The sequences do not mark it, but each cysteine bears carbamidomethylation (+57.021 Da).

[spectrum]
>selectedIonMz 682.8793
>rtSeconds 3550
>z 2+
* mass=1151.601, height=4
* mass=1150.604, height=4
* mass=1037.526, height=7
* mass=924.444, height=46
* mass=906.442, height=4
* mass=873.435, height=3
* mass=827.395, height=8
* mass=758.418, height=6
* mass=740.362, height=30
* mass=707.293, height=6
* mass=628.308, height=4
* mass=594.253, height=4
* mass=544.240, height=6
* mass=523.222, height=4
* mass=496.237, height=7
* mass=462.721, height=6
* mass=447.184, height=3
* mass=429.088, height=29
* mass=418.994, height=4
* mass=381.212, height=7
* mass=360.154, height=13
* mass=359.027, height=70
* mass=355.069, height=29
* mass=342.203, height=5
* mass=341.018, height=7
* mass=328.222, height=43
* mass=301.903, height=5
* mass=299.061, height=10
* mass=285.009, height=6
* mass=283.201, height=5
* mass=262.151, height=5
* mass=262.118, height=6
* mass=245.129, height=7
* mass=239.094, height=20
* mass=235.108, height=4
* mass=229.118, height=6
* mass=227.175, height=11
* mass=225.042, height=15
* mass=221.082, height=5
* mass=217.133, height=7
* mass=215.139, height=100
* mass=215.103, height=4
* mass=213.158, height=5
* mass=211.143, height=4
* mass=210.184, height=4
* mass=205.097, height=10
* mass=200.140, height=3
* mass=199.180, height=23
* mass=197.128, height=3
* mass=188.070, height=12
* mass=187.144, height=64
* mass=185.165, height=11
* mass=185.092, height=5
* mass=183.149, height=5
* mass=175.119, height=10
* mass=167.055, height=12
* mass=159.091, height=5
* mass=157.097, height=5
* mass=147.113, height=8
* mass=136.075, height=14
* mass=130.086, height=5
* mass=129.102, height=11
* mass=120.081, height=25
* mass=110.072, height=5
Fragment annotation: 120.081 (Imm-F); 129.102 (y1-H2O); 130.086 (y1-NH3); 136.075 (Imm-Y); 147.113 (y1); 157.097 (int(PS-CO)); 183.149 (int(LP-CO)); 185.092 (int(PS)); 187.144 (a2); 197.128 (b2-H2O); 199.180 (int(LL-CO)); 200.140 (y2-H2O); 211.143 (int(LP)); 215.139 (b2); 217.133 (int(PF-CO)); 227.175 (int(LL)); 235.108 (int(YA)); 245.129 (int(PF)); 328.222 (b3); 360.154 (int(PFD)); 381.212 (y3); 447.184 (int(SPFD)); 462.721 (y8^2); 496.237 (y4); 544.240 (int(PSPFD)); 594.253 (int(PFDYA)); 740.362 (y6); 827.395 (y7); 906.442 (y8-H2O); 924.444 (y8); 1037.526 (y9); 1150.604 (y10); 1151.601 (y10+i)
Possible sequences:
1) TLLLPSPFDYAK (prob. 99%)
PTMs: none | Elemental formula: C66H101N13O18 | Monoisotopic mass: 1363.7388 Da | Mass error: +3.9 ppm | Matched intensity: 60% | Measured neutral mass: 1363.744 Da

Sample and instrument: Proteolysis was carried out with trypsin. The fragmentation method was HCD, and the measurements were made on Q Exactive.